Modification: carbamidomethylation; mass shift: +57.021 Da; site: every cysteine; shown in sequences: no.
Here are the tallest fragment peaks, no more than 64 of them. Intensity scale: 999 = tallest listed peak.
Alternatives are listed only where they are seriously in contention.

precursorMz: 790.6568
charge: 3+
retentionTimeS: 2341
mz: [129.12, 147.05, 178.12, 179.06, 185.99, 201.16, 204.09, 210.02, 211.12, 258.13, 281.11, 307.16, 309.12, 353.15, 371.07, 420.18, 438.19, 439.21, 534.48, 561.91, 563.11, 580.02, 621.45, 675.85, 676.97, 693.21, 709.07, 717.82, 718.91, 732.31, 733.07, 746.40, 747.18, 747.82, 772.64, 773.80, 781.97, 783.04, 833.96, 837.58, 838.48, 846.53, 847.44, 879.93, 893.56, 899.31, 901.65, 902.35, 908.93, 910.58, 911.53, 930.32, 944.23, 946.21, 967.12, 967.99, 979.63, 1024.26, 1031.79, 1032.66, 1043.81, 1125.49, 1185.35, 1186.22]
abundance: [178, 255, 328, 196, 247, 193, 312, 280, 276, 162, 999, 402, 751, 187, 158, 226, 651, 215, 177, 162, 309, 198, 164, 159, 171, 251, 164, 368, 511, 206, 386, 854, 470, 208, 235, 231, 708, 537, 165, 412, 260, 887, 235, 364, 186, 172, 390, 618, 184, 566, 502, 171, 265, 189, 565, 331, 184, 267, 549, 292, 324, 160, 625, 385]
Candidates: no reliable match
Measured neutral mass: 2368.949 Da

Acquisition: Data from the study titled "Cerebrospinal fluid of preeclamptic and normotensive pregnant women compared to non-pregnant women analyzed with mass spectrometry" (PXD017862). Sample origin: Homo sapiens. The sample was digested using trypsin. MS/MS on Orbitrap Fusion Lumos, fragmentation by HCD. Low-resolution MS/MS; allow 0.5 m/z on fragment masses.